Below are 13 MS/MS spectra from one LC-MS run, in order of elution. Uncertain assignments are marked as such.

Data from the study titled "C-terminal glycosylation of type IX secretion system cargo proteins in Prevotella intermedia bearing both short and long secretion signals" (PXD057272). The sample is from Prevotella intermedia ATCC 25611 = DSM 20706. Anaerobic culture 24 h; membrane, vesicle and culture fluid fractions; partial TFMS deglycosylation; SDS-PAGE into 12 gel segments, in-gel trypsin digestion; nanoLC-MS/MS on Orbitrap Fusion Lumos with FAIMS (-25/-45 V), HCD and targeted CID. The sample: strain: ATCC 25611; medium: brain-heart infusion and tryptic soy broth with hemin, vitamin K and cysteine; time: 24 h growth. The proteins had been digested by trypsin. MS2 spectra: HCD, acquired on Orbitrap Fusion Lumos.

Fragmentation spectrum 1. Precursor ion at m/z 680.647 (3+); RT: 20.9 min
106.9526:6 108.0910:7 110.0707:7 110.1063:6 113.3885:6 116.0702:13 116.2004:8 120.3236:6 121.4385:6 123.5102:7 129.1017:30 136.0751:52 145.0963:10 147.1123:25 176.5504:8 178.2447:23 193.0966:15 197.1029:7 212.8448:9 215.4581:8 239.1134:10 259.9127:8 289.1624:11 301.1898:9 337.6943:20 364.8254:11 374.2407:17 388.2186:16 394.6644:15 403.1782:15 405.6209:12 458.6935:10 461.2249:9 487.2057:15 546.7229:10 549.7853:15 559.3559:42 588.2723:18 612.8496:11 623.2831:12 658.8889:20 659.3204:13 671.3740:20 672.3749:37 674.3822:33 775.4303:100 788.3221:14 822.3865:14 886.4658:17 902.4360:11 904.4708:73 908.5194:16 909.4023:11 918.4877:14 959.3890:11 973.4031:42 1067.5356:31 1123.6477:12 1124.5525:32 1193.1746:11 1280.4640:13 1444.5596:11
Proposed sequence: ATSHTE(me)M(ox)QGYETDGKGGIK
Match confidence: 85%
Not ruled out: none of these, 15%
Explained intensity: 60%
Interpreted peaks: y1 = 147.1123; y4 = 374.2407; y6 = 559.3559; y7 = 674.3822; y7^2 = 337.6943; y8 = 775.4303; y8^2 = 388.2186; y9 = 904.4708; y10 = 1067.5356; y11 = 1124.5525; y15^2 = 822.3865; b7 = 788.3221; b7^2 = 394.6644; b8^2 = 458.6935; b9 = 973.4031; b9^2 = 487.2057; y1-H2O = 129.1017; y9-H2O = 886.4658; b6-H2O = 623.2831; b9-CH4SO = 909.4023; a2 = 145.0963; precursor-CH4SO^3 = 659.3204; HT internal = 239.1134; immonium H = 110.0707; immonium Y = 136.0751

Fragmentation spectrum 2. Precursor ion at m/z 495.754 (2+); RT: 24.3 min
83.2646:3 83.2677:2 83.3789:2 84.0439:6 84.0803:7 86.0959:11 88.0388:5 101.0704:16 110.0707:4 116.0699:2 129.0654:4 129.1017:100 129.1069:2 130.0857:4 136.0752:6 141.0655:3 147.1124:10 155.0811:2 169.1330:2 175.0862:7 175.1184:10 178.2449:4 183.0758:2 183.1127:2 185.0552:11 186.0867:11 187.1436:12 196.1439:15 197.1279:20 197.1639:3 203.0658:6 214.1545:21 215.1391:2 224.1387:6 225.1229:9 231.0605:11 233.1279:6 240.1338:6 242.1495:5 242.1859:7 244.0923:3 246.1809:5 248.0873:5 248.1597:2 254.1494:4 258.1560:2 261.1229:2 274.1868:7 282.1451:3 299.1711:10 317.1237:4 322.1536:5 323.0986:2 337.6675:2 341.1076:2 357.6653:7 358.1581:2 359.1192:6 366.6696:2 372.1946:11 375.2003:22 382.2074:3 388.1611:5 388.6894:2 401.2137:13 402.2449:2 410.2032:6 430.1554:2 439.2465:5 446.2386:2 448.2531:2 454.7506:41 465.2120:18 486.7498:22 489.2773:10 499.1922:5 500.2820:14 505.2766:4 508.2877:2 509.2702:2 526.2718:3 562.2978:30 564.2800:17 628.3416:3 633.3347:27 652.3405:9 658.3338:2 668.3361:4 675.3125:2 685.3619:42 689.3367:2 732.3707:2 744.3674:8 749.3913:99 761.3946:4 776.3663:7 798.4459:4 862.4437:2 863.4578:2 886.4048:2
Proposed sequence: QLGQVE(me)M(ox)R
Match confidence: 75%
Not ruled out: none of these, 25%
Interpreted peaks: y1 = 175.1184; y2 = 322.1536; y3 = 465.2120; y4 = 564.2800; y7 = 862.4437; b2 = 242.1495; b3 = 299.1711; y2-CH4SO = 258.1560; y3-CH4SO = 401.2137; y4-CH4SO = 500.2820; y5-CH4SO = 628.3416; y5-NH3 = 675.3125; y5-H2O^2 = 337.6675; y6-CH4SO = 685.3619; y6-NH3^2 = 366.6696; y7-CH4SO = 798.4459; b2-H2O = 224.1387; b2-NH3 = 225.1229; b3-NH3 = 282.1451; b4-NH3 = 410.2032; b5-H2O = 508.2877; b5-NH3 = 509.2702; a1 = 101.0704; a2 = 214.1545; precursor-H2O^2 = 486.7498; immonium Q-NH3 = 84.0439; immonium L/I = 86.0959

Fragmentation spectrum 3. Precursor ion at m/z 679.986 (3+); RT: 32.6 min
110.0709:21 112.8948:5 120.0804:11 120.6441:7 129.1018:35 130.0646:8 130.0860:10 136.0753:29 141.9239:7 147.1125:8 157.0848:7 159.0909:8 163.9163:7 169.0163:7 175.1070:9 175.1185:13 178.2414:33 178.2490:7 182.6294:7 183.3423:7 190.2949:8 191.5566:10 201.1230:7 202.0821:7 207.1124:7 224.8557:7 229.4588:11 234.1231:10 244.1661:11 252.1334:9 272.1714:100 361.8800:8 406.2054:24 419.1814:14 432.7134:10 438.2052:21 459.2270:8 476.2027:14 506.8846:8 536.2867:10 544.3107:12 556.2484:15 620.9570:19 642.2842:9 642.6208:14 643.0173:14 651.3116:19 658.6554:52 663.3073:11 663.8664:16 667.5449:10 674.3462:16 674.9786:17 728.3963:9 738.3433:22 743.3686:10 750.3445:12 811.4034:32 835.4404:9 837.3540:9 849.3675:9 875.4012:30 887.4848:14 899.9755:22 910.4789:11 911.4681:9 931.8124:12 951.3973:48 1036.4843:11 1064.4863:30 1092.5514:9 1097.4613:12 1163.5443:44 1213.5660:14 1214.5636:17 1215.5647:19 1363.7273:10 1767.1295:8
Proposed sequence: no reliable match

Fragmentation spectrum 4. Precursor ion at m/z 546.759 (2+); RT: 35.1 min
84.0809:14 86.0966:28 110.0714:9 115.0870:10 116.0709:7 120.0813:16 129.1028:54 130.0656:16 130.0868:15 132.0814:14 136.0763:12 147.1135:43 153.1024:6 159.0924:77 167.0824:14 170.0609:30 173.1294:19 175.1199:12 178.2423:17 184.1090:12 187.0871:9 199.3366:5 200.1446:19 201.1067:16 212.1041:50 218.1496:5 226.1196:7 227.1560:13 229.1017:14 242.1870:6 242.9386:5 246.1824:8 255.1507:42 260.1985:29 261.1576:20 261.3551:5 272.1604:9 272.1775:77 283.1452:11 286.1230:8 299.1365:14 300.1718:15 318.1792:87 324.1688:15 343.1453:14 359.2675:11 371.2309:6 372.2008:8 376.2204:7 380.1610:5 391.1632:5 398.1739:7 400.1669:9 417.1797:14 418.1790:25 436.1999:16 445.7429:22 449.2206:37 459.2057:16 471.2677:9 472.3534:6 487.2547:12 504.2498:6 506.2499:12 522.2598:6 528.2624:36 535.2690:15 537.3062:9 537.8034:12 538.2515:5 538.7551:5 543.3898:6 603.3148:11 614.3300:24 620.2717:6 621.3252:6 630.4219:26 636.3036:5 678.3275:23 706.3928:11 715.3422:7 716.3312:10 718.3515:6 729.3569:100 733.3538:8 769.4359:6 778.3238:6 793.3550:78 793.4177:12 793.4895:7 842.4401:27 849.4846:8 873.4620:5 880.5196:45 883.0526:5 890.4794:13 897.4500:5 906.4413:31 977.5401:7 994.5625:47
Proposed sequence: WLDE(me)VNM(ox)R
Match confidence: 75%
Not ruled out: none of these, 25%
Interpreted peaks: y1 = 175.1199; y3 = 436.1999; y4 = 535.2690; y5 = 678.3275; y6 = 793.3550; y7 = 906.4413; b2 = 300.1718; y3-CH4SO = 372.2008; y4-CH4SO = 471.2677; y5-CH4SO = 614.3300; y6-CH4SO = 729.3569; y7-CH4SO = 842.4401; a2 = 272.1775; precursor-NH3^2 = 538.2515; immonium L/I = 86.0966; immonium W = 159.0924; precursor-NH3^2 M+1 = 538.7551

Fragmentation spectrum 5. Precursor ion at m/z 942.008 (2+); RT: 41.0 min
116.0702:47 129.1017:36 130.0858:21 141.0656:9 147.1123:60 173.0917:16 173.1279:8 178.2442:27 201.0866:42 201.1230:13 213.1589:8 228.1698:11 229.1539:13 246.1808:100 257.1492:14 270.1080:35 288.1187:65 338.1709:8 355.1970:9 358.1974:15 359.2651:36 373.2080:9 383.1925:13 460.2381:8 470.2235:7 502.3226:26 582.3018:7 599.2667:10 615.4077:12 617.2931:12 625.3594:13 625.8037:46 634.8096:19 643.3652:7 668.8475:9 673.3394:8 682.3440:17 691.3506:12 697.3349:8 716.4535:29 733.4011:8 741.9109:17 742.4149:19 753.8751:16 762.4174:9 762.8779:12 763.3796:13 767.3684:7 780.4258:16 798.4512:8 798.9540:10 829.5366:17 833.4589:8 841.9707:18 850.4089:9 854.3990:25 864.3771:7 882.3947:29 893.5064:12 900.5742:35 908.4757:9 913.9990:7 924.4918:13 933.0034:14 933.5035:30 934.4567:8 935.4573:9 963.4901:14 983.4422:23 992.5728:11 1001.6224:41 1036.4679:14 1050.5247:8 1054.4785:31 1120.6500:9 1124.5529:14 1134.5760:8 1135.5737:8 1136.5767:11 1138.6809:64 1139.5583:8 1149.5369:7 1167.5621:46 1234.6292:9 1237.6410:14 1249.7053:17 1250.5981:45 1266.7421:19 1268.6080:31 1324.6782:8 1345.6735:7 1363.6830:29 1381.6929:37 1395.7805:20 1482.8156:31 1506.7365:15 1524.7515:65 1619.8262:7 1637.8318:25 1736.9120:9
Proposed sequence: GE(me)SLSEQHTALTLE(me)IVK
Match confidence: 90%
Not ruled out: none in contention
Explained intensity: 79%
Interpreted peaks: y1 = 147.1123; y2 = 246.1808; y3 = 359.2651; y4 = 502.3226; y5 = 615.4077; y6 = 716.4535; y7 = 829.5366; y8 = 900.5742; y9 = 1001.6224; y10 = 1138.6809; y11 = 1266.7421; y12 = 1395.7805; y13 = 1482.8156; y13^2 = 741.9109; y14^2 = 798.4512; y15^2 = 841.9707; b2 = 201.0866; b3 = 288.1187; b8 = 882.3947; b9 = 983.4422; b10 = 1054.4785; b11 = 1167.5621; b12 = 1268.6080; b12^2 = 634.8096; b13 = 1381.6929; b13^2 = 691.3506; b14 = 1524.7515; b14^2 = 762.8779; b15 = 1637.8318; b16 = 1736.9120; y1-H2O = 129.1017; y1-NH3 = 130.0858; y2-H2O = 228.1698; y2-NH3 = 229.1539; y11-NH3 = 1249.7053; y11-NH3^2 = 625.3594; y13-NH3^2 = 733.4011; y15-NH3^2 = 833.4589; b3-H2O = 270.1080; b4-H2O = 383.1925; b5-H2O = 470.2235; b6-H2O = 599.2667; b8-H2O = 864.3771; b10-H2O = 1036.4679; b12-H2O = 1250.5981; b12-H2O^2 = 625.8037; b13-H2O = 1363.6830; b13-H2O^2 = 682.3440; b14-H2O = 1506.7365; b14-H2O^2 = 753.8751; b15-H2O = 1619.8262; a2 = 173.0917; a8 = 854.3990; precursor-H2O^2 = 933.0034; precursor-NH3^2 = 933.5035; SL-CO internal = 173.1279; SL internal = 201.1230; IV internal = 213.1589; LE(me) internal = 257.1492; TLE(me) internal = 358.1974; y13^2 M+1 = 742.4149; b14^2 M+1 = 763.3796; y14^2 M+1 = 798.9540

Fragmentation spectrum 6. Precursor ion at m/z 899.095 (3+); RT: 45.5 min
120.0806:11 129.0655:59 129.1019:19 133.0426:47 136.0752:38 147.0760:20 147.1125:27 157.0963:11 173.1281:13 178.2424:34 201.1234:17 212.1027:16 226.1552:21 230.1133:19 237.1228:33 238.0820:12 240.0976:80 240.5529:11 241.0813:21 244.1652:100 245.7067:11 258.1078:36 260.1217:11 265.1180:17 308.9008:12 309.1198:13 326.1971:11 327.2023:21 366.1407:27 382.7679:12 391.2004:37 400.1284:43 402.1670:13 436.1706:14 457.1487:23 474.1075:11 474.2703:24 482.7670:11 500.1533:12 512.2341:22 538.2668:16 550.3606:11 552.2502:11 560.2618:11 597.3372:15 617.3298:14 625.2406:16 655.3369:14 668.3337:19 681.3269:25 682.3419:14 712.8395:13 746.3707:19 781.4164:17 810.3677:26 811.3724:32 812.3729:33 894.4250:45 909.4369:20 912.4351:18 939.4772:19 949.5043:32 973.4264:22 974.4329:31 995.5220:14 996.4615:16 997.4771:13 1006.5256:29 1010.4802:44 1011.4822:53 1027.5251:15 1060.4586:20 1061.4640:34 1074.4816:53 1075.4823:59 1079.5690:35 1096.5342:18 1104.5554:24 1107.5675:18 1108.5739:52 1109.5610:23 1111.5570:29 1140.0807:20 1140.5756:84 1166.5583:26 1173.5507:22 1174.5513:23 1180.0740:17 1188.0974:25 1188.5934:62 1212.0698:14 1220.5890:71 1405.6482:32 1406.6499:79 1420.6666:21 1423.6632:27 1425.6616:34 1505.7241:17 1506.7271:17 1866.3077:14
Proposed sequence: EQC(cam)GPALRPIEGDVVTYEE(me)FM(ox)PK
Match confidence: 85%
Not ruled out: none of these, 15%
Explained intensity: 44%
Interpreted peaks: y1 = 147.1125; y2 = 244.1652; y3 = 391.2004; y4 = 538.2668; y5 = 681.3269; y6 = 810.3677; y7 = 973.4264; y8 = 1074.4816; y9 = 1173.5507; b2 = 258.1078; b8 = 912.4351; b13 = 1423.6632; y1-H2O = 129.1019; y2-H2O = 226.1552; y3-CH4SO = 327.2023; y4-CH4SO = 474.2703; y5-CH4SO = 617.3298; y6-CH4SO = 746.3707; y7-CH4SO = 909.4369; y8-CH4SO = 1010.4802; b2-H2O = 240.0976; b2-NH3 = 241.0813; b3-H2O = 400.1284; b4-H2O = 457.1487; b6-H2O = 625.2406; b8-H2O = 894.4250; b10-H2O = 1104.5554; b13-H2O = 1405.6482; a2 = 230.1133; YEE(me) internal = 436.1706; PIEGD internal = 512.2341; immonium F = 120.0806; immonium C(cam) = 133.0426; immonium Y = 136.0752; y8-CH4SO M+1 = 1011.4822; y8 M+1 = 1075.4823; y9 M+1 = 1174.5513

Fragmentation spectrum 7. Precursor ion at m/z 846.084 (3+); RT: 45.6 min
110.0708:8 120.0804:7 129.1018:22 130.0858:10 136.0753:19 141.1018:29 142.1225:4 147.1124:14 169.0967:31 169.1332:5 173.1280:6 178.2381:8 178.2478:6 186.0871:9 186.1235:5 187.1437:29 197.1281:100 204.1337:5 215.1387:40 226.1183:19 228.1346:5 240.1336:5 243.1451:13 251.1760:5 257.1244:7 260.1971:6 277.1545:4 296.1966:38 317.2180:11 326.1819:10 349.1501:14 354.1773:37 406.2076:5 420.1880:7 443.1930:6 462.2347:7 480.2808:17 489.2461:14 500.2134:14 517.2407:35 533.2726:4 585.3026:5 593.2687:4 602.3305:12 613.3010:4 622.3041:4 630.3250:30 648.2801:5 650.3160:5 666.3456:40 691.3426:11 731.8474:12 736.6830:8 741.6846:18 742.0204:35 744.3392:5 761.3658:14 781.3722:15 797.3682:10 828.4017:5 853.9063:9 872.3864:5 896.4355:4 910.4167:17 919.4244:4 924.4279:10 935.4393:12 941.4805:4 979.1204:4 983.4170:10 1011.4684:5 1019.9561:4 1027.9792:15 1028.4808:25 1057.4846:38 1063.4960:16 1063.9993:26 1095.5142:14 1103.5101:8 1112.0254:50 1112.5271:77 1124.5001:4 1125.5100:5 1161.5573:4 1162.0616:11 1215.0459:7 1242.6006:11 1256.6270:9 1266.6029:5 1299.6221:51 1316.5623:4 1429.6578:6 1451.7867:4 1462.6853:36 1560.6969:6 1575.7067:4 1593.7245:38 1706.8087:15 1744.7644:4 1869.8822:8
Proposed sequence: ITVPAGQYIMYGK(cam)FEDGEYGIK
Match confidence: 90%
Not ruled out: none in contention
Explained intensity: 79%
Interpreted peaks: y1 = 147.1124; y2 = 260.1971; y3 = 317.2180; y4 = 480.2808; y6 = 666.3456; y7 = 781.3722; y8 = 910.4167; y9 = 1057.4846; y10 = 1242.6006; y11 = 1299.6221; y11^2 = 650.3160; y12 = 1462.6853; y12^2 = 731.8474; y13 = 1593.7245; y13^2 = 797.3682; y14 = 1706.8087; y14^2 = 853.9063; y15 = 1869.8822; y15^2 = 935.4393; y17^2 = 1027.9792; y18^2 = 1063.4960; y19^2 = 1112.0254; y19^3 = 741.6846; y20^2 = 1161.5573; b2 = 215.1387; y1-H2O = 129.1018; y1-NH3 = 130.0858; y13-H2O = 1575.7067; y19-NH3^2 = 1103.5101; b2-H2O = 197.1281; b3-H2O = 296.1966; a2 = 187.1437; PA-CO internal = 141.1018; PA internal = 169.0967; GQ internal = 186.0871; PAG internal = 226.1183; GK(cam) internal = 243.1451; AGQ internal = 257.1244; YI internal = 277.1545; GQY internal = 349.1501; PAGQ internal = 354.1773; YGK(cam) internal = 406.2076; AGQY internal = 420.1880; K(cam)FE internal = 462.2347; PAGQY internal = 517.2407; PAGQYI internal = 630.3250; immonium F = 120.0804; immonium Y = 136.0753; y19^3 M+1 = 742.0204; y17^2 M+1 = 1028.4808; y18^2 M+1 = 1063.9993; y19^2 M+1 = 1112.5271; y20^2 M+1 = 1162.0616

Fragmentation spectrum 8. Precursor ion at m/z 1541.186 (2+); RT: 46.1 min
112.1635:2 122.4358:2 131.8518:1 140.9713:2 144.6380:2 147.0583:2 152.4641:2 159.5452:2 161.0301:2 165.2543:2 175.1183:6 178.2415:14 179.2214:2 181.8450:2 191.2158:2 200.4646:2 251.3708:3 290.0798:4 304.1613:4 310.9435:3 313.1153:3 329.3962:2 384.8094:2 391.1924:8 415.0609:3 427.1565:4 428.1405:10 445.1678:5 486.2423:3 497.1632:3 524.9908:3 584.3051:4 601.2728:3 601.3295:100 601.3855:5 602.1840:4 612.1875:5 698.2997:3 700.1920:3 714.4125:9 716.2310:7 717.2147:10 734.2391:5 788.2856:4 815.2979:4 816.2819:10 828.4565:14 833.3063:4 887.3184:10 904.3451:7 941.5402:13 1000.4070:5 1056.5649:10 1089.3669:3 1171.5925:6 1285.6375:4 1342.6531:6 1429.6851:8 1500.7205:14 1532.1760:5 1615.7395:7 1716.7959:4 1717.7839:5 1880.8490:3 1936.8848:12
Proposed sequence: not identified

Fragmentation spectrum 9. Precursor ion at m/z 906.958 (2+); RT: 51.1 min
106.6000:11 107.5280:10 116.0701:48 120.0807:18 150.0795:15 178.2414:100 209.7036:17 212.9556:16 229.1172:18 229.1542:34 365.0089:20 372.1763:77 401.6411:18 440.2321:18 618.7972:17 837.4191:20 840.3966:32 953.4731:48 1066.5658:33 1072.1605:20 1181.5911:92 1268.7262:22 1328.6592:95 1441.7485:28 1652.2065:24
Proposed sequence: DLE(me)IFDLIE(me)QEHQR
Match confidence: 45%
Not ruled out: DLE(me)IFDLIEQE(me)HQR, 45%
The site of the modification is ambiguous.
Interpreted peaks for the leading candidate: y3 = 440.2321; y6 = 840.3966; y7 = 953.4731; y8 = 1066.5658; y9 = 1181.5911; y10 = 1328.6592; y11 = 1441.7485; b2 = 229.1172; b3 = 372.1763; immonium F = 120.0807

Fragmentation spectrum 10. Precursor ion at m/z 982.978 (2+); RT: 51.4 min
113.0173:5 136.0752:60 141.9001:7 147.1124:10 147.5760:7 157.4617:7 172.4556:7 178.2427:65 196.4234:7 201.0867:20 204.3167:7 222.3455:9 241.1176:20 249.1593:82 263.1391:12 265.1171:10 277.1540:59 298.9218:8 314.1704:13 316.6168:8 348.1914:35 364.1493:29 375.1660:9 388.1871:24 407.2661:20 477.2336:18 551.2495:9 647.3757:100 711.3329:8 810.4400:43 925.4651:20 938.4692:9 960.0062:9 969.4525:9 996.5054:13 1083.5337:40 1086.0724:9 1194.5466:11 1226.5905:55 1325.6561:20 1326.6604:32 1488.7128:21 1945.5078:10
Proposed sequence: YLAEYVE(me)SADYPE(me)FIK
Match confidence: 90%
Not ruled out: none in contention
Explained intensity: 78%
Interpreted peaks: y1 = 147.1124; y3 = 407.2661; y5 = 647.3757; y6 = 810.4400; y7 = 925.4651; y8 = 996.5054; y9 = 1083.5337; y10 = 1226.5905; y11 = 1325.6561; y12 = 1488.7128; b2 = 277.1540; b3 = 348.1914; b4 = 477.2336; b8 = 969.4525; a2 = 249.1593; AE internal = 201.0867; PE(me) internal = 241.1176; YV internal = 263.1391; LAE internal = 314.1704; AEY internal = 364.1493; PE(me)F internal = 388.1871; YPE(me)F internal = 551.2495; immonium Y = 136.0752; y11 M+1 = 1326.6604

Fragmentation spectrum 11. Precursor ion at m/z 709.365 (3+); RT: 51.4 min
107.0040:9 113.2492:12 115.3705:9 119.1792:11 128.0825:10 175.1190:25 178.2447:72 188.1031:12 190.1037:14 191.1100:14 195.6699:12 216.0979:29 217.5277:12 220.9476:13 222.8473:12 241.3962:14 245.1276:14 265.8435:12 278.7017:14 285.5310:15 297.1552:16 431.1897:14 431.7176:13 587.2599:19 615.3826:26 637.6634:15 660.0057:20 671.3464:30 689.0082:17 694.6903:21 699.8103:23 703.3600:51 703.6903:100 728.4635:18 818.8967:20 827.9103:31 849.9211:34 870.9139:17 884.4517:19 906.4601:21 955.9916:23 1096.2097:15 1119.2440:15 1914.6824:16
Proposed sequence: NTVLYSETINPQIVEVLR, carrying a potassium ion in place of a proton (+37.956 Da) at an undetermined site
Match confidence: 40%
Not ruled out: none of these, 60%
Interpreted peaks: y1 = 175.1190; y5 = 615.3826; y6 = 728.4635; y14^2 = 849.9211; y15^2 = 906.4601; y16^2 = 955.9916; y17^3 = 671.3464; b2 = 216.0979; b3-H2O = 297.1552; a2 = 188.1031; precursor-H2O^3 = 703.3600; precursor-NH3^3 = 703.6903

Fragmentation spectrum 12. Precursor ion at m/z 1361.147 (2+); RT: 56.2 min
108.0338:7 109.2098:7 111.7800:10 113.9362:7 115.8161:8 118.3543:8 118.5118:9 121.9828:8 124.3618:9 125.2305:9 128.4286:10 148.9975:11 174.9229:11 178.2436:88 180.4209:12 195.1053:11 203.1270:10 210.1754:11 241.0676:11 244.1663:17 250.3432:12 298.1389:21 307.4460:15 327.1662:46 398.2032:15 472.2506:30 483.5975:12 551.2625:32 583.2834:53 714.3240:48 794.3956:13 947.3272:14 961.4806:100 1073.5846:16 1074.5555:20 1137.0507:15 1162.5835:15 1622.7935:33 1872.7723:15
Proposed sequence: (+26)-TAQAGQMLGDTPEAYSIPAEIC(cam)FPK
Match confidence: 40%
Not ruled out: none of these, 60%
Interpreted peaks: y2 = 244.1663; y4 = 551.2625; y8 = 961.4806; y9 = 1074.5555; b3 = 327.1662; b4 = 398.2032; b6 = 583.2834; b7 = 714.3240; PEA internal = 298.1389

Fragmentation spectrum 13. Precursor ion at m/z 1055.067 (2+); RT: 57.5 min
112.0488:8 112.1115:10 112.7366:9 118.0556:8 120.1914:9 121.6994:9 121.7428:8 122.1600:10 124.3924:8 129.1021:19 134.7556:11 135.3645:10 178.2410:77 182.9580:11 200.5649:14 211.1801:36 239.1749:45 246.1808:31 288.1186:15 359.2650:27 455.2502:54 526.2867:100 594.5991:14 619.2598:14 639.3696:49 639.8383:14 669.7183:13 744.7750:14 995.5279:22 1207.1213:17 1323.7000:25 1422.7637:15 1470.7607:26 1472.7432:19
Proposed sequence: (+26)-VLTDALFAEKYDQMVIVK
Match confidence: 40%
Not ruled out: none of these, 60%
Interpreted peaks: y2 = 246.1808; y3 = 359.2650; y8 = 995.5279; y11 = 1323.7000; y12 = 1470.7607; b2 = 239.1749; b4 = 455.2502; b5 = 526.2867; b6 = 639.3696; y1-H2O = 129.1021; a2 = 211.1801; TDA internal = 288.1186